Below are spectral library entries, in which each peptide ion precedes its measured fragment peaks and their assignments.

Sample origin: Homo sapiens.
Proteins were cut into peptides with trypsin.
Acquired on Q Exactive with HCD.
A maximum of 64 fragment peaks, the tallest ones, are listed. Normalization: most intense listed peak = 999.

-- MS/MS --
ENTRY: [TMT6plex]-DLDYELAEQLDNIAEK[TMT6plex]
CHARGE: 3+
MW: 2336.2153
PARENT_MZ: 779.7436
Peak: 136.076 / 60 immonium Y
Peak: 173.092 / 39 AE-CO internal
Peak: 185.128 / 52 LA internal
Peak: 197.128 / 36
Peak: 200.139 / 28
Peak: 201.087 / 93 AE internal
Peak: 225.122 / 26
Peak: 229.118 / 28 LD internal
Peak: 230.077 / 50 DN internal
Peak: 230.170 / 333 intact tag
Peak: 240.098 / 102 EQ-H2O internal
Peak: 248.180 / 41
Peak: 258.108 / 58 EQ internal
Peak: 317.202 / 49 a1
Peak: 329.145 / 36 AEQ internal
Peak: 343.161 / 50 LDN internal
Peak: 345.197 / 80 b1
Peak: 376.276 / 392 y1
Peak: 430.286 / 71 a2
Peak: 433.210 / 61
Peak: 458.280 / 53 b2
Peak: 487.307 / 40 y2-H2O
Peak: 489.359 / 41
Peak: 489.753 / 86
Peak: 505.318 / 269 y2
Peak: 525.271 / 38
Peak: 558.346 / 36 y3-H2O
Peak: 572.305 / 29
Peak: 573.308 / 431 b3
Peak: 575.354 / 42
Peak: 576.355 / 682 y3
Peak: 606.314 / 35
Peak: 675.827 / 29
Peak: 676.330 / 36
Peak: 689.439 / 113 y4
Peak: 708.376 / 27 a4
Peak: 719.394 / 31
Peak: 736.371 / 228 b4
Peak: 763.419 / 78
Peak: 773.781 / 27
Peak: 777.449 / 37
Peak: 803.482 / 100 y5
Peak: 837.419 / 97 a5
Peak: 848.439 / 38
Peak: 864.411 / 48
Peak: 865.413 / 999 b5
Peak: 876.505 / 45
Peak: 901.476 / 28 y6-NH3
Peak: 918.508 / 135 y6
Peak: 945.525 / 37
Peak: 950.498 / 43 a6
Peak: 963.534 / 45
Peak: 977.484 / 63
Peak: 978.497 / 402 b6
Peak: 1031.602 / 38 y7
Peak: 1049.534 / 260 b7
Peak: 1058.605 / 29
Peak: 1090.112 / 54
Peak: 1092.115 / 32
Peak: 1162.665 / 53
Peak: 1178.578 / 150 b8
Peak: 1261.729 / 27
Peak: 1306.643 / 46 b9
Peak: 1461.853 / 27
ID confidence: 0.99

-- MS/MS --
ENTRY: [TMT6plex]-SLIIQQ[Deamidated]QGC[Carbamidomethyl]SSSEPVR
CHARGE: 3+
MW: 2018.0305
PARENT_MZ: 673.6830
Peak: 120.081 / 13
Peak: 133.043 / 37 immonium C(cam)
Peak: 136.076 / 38
Peak: 157.061 / 28
Peak: 158.093 / 16 y1-NH3
Peak: 168.077 / 13
Peak: 169.061 / 16
Peak: 169.134 / 41 PV-CO internal
Peak: 175.119 / 163 y1
Peak: 176.160 / 16
Peak: 186.088 / 14 QG internal
Peak: 197.129 / 40 PV internal
Peak: 201.124 / 29
Peak: 212.103 / 15
Peak: 213.087 / 36
Peak: 218.059 / 15 GC[Carbamidomethyl] internal
Peak: 227.103 / 16 EP internal
Peak: 230.171 / 227 intact tag
Peak: 240.098 / 124
Peak: 241.082 / 75
Peak: 242.150 / 48 IQ internal
Peak: 248.181 / 178
Peak: 258.109 / 87 QQ[Deamidated] internal
Peak: 289.208 / 14 a1
Peak: 297.120 / 30
Peak: 317.203 / 121 b1
Peak: 329.092 / 39
Peak: 331.219 / 13
Peak: 354.214 / 162 y3-NH3
Peak: 358.229 / 17
Peak: 369.142 / 13
Peak: 371.241 / 306 y3
Peak: 376.276 / 42
Peak: 386.260 / 47
Peak: 402.292 / 92 a2
Peak: 412.275 / 29 b2-H2O
Peak: 430.287 / 469 b2
Peak: 455.320 / 16
Peak: 471.314 / 14
Peak: 500.284 / 41 y4
Peak: 515.376 / 99 a3
Peak: 523.778 / 16
Peak: 542.366 / 31
Peak: 543.371 / 999 b3
Peak: 544.742 / 27 y10-H2O²⁺
Peak: 549.825 / 26
Peak: 587.315 / 88 y5
Peak: 628.460 / 28 a4
Peak: 655.459 / 27
Peak: 656.456 / 467 b4
Peak: 681.350 / 29
Peak: 756.520 / 17 a5
Peak: 761.380 / 250 y7
Peak: 784.514 / 204 b5
Peak: 817.388 / 72
Peak: 913.556 / 91 b6
Peak: 921.410 / 88 y8
Peak: 978.432 / 322 y9
Peak: 1041.613 / 28 b7
Peak: 1089.467 / 90 y10-NH3
Peak: 1106.490 / 77 y10
Peak: 1176.638 / 15
Peak: 1217.524 / 16 y11-H2O
Peak: 1235.535 / 84 y11
ID confidence: 0.99